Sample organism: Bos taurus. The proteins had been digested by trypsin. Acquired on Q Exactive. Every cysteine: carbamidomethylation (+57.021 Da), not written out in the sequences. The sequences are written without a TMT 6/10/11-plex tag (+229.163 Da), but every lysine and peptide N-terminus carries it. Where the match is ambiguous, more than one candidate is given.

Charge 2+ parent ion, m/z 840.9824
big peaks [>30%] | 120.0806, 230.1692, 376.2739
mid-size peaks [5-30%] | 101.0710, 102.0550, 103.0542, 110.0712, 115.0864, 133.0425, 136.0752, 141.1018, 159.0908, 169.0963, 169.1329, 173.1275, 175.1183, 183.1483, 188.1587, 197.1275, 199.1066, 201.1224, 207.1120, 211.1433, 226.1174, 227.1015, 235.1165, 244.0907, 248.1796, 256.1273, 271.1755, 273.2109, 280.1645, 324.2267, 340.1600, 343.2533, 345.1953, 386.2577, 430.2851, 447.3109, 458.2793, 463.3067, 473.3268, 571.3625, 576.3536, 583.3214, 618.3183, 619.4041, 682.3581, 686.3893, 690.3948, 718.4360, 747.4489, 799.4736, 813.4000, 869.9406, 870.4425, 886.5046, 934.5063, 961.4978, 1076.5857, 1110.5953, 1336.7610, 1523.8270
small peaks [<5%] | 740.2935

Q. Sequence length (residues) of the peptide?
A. 13 amino acid residues.

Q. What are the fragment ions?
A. {"tag ion": 230.1692, "immonium F": 120.0806, "b_1": 345.1953, "y_1": 175.1183, "y_7": 747.4489, "b_3": 571.3625, "b_2": 458.2793, "b_6": 934.5063, "a_2": 430.2851, "b_8": 1076.5857, "b_4": 718.4360, "y_10": 1110.5953, "y_2-NH3": 271.1755, "y_12": 1336.7610}

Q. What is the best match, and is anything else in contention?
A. DLLFTDAAIGFLR - almost certain

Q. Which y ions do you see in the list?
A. y1, y7, y10 and y12.